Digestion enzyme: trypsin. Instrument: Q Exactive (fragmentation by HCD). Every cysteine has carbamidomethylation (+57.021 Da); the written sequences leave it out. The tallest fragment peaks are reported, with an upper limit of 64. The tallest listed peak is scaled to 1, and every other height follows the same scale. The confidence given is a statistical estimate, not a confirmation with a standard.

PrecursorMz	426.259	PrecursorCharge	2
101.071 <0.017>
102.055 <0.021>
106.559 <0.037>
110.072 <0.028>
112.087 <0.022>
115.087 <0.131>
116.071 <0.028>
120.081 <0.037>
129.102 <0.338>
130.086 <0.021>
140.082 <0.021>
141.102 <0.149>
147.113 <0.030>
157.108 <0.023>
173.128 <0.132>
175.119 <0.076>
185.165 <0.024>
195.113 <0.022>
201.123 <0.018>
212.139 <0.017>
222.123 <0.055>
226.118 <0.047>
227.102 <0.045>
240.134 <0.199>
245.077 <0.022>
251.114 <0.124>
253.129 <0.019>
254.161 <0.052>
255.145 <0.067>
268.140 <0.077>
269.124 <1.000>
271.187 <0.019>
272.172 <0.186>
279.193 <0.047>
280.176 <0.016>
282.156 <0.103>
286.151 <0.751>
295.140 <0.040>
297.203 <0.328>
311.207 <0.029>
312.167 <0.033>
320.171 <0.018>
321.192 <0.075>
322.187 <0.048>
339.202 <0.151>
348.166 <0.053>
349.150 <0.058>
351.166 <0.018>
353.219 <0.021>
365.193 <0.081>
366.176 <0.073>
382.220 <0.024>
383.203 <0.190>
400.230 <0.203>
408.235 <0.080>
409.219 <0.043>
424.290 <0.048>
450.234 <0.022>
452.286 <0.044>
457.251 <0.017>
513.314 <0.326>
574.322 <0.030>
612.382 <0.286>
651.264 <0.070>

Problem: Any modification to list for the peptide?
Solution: Yes. To be listed: cyclisation to pyroglutamate on the N-terminus.

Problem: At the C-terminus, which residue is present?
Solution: It is arginine (R).

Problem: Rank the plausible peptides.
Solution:
1. (pyro)-QKVIQPR 99%

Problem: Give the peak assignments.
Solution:
y(1) 175.12
y(2) 272.17
y(3) 400.23
y(4) 513.31
y(5) 612.38
b(2) 240.13
b(3) 339.20
b(4) 452.29
y(1)-H2O 157.11
y(2)-H2O 254.16
y(2)-NH3 255.15
y(3)-H2O 382.22
y(3)-NH3 383.20
b(2)-H2O 222.12
b(3)-H2O 321.19
a(2) 212.14
a(3) 311.21
a(4) 424.29
imm. Q 101.07
imm. R-NH3 112.09

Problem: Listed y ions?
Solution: y1, y2, y3, y4 and y5.

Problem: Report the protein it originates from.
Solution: Trimethyllysine dioxygenase, mitochondrial (TMLHE, Q9NVH6), residues 143 to 149.

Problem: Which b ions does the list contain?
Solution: b2, b3 and b4.